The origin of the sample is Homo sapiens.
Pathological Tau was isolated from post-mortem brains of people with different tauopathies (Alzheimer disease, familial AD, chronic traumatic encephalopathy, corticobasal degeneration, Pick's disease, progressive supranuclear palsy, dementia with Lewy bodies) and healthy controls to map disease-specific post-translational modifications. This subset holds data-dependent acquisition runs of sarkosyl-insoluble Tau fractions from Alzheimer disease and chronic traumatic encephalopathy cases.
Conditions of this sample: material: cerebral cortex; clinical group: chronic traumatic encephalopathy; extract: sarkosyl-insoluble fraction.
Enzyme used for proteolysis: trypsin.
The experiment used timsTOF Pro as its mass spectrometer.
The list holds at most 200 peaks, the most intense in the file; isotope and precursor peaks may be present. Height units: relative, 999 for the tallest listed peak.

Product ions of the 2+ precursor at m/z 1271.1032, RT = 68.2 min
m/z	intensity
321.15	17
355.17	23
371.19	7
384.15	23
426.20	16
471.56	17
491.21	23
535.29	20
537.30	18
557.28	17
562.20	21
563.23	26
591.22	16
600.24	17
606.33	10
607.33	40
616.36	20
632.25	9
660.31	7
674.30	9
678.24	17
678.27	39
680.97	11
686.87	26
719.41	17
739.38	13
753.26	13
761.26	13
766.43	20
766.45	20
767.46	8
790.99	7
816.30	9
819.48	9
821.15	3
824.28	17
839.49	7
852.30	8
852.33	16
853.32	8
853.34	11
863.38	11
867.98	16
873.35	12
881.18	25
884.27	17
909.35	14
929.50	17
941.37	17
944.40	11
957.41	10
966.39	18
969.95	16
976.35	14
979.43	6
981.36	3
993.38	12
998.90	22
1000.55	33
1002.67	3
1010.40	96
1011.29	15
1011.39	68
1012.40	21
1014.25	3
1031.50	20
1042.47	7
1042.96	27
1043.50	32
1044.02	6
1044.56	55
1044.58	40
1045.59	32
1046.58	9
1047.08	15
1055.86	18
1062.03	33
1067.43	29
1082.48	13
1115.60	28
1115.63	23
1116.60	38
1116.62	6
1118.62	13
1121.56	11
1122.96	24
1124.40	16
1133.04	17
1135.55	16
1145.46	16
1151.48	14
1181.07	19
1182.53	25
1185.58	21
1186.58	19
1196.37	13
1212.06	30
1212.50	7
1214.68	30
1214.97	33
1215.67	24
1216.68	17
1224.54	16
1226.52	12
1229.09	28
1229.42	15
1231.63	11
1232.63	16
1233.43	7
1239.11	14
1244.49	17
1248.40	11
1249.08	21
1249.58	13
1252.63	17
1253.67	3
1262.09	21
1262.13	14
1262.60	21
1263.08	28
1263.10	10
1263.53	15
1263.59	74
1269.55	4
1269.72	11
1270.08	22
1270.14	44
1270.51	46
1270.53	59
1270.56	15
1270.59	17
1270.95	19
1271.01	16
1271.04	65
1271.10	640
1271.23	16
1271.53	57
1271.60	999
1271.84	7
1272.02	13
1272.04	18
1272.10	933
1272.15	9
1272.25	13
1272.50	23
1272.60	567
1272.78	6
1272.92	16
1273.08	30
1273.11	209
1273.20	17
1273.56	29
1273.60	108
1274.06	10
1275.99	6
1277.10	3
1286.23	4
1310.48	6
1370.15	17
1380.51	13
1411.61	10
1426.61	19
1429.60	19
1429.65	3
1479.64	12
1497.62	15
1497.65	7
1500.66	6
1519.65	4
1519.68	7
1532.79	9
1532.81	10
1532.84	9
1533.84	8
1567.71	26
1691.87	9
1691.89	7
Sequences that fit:
1. GDVM[Oxidation]STAC[Propionamide]GTPGYVAPEVLAQKPY, fair, 70%
Observed mass: 2540.192 Da
Peak identities: y4 at 535.29, y5 at 606.33, b7 at 678.27, y6 at 719.41, b8 at 852.33, b8 isotope at 853.32, b9 at 909.35, y8-H2O at 929.50, b10 at 1010.40, y9 at 1044.58, y9 isotope at 1045.59, y9 2nd isotope at 1046.58, y20 2+ at 1062.03, y10 at 1115.60, y10 isotope at 1116.60, y21 2+ at 1135.55, y11 at 1214.68, y11 isotope at 1215.67, y11 2nd isotope at 1216.68, parent-CH4SO 2+ at 1239.11, parent-H2O 2+ at 1262.09, b13-CH4SO at 1263.53, parent 2+ at 1271.10, parent 2+ isotope at 1271.60, b14 at 1426.61, b15-H2O at 1479.64, b15 at 1497.62